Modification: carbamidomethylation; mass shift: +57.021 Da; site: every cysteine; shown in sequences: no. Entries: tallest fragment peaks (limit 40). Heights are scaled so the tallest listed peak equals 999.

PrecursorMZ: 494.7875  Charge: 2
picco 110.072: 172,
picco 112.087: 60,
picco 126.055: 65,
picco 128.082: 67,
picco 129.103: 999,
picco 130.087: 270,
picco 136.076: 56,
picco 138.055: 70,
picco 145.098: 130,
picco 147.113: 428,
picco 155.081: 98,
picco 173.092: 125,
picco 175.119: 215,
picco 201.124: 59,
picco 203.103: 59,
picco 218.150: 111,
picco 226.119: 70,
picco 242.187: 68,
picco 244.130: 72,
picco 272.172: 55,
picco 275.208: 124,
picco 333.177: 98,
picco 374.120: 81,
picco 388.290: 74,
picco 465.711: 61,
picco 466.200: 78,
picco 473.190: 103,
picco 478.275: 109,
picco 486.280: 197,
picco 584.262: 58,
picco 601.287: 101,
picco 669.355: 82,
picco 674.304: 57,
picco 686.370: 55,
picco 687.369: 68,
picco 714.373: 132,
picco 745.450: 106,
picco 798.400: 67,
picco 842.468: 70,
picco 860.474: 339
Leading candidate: KDEEVLKK (confidence 0.99)
Share of listed intensity explained: 61% | Bonds covered: 5 of 7 | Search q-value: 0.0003 | Measured neutral mass: 987.560 Da | Order not shown by the fragments: E3-V5
Peak annotations:
y_1-H2O: 129.103
y_1: 147.113
y_7: 860.474
y_1-NH3: 130.087
prec-NH3²⁺: 486.280
b_6: 714.373
y_2: 275.208
y_6: 745.450
int DEEV: 473.190
b_5: 601.287
int DEE: 374.120
y_3: 388.290
b_2: 244.130
b_2-H2O: 226.119
b_7: 842.468
b_5-NH3: 584.262

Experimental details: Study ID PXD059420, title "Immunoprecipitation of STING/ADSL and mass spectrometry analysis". Sampled organism(s): Homo sapiens. The sample: strain: BT-549; material: cells; genotype: Flag-STING expression; treatment: anti-Flag immunoprecipitation. The protease used was trypsin. Instrument used: LTQ Orbitrap Elite. Fragmentation used: HCD.